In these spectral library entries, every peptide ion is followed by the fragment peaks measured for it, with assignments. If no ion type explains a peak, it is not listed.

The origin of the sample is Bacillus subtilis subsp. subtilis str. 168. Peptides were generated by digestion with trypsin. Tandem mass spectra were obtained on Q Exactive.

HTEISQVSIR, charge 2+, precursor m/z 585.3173
1032.567, 24 (y9+)
931.519, 25 (y8+)
802.472, 9 (y7+)
689.392, 9 (y6+)
288.204, 2 (y2+)
239.114, 16 (b2+)
231.098, 1 (TE internal)
221.104, 3 (b2-H2O+)
211.118, 4 (a2+)
201.123, 7 (IS internal)
183.113, 4 (IS-H2O internal)
175.119, 12 (y1+)
110.072, 100 (imm H)
How sure: confident, 99%

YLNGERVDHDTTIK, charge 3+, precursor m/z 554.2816
1497.768, 28 (y13+)
1384.684, 69 (y12+)
740.868, 2 (y13-NH3++)
714.385, 3 (y6+)
635.825, 4 (y11++)
577.321, 2 (y5+)
548.284, 41 (prec-H2O+++)
462.293, 4 (y4+)
277.155, 5 (b2+)
260.198, 5 (y2+)
249.160, 39 (a2+)
147.113, 11 (y1+)
136.076, 100 (imm Y)
130.087, 7 (y1-NH3+)
129.103, 29 (y1-H2O+)
How sure: confident, 99%